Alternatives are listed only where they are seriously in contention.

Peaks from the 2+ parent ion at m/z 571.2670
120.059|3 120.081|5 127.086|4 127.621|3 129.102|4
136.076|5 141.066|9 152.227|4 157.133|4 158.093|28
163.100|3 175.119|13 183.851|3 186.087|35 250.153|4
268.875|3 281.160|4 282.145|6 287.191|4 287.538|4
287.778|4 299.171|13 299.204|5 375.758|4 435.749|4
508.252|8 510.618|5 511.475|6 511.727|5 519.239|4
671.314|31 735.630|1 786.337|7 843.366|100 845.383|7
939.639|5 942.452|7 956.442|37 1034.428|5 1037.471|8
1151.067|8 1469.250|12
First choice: NAIGDYFADR
Match probability: 99%
Calculated mass: 1140.5200 Da | Backbone bonds with an ion: 6 of 9 | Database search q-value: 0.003 | Source protein: WD repeat-containing protein 35 (WDR35, Q9P2L0) | Taxon: Homo sapiens | Order taken from the database: N1-A2, F7-D9
Fragment annotation: 120.081 (Imm-F), 136.076 (Imm-Y), 158.093 (a2), 175.119 (y1), 186.087 (b2), 281.160 (b3-H2O), 282.145 (b3-NH3), 299.171 (b3), 508.252 (y4), 671.314 (y5), 786.337 (y6), 843.366 (y7), 956.442 (y8)

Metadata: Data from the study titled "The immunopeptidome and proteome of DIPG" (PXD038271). Material from Homo sapiens was analysed. The spectra come from peptides that were not subjected to protease digestion.